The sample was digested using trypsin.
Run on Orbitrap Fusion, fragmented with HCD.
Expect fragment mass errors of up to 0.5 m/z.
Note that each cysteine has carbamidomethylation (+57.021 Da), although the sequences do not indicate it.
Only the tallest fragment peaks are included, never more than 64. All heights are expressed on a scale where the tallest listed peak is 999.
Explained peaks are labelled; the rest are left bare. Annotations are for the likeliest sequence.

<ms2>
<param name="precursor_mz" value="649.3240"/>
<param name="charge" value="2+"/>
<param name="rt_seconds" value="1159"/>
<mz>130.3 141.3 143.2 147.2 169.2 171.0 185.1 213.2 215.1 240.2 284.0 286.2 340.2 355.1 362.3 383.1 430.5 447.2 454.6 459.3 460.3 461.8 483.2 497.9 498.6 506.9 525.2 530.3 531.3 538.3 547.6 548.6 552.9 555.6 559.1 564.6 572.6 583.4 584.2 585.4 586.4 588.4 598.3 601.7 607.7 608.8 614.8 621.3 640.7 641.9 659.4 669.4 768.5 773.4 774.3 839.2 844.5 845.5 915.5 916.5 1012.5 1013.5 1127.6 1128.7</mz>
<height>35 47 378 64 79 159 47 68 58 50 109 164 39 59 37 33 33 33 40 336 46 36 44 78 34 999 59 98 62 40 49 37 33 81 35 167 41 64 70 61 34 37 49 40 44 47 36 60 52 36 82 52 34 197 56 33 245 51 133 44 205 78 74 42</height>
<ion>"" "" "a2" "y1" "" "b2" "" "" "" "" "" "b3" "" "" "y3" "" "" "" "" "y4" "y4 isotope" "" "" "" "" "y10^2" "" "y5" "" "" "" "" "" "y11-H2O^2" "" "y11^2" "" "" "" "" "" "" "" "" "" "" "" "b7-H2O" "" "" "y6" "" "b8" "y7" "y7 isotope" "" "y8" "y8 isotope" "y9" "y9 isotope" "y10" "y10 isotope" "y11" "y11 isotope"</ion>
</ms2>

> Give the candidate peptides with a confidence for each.
#1 AVDPAANEAPSQK [99%]

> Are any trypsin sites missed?
There are none.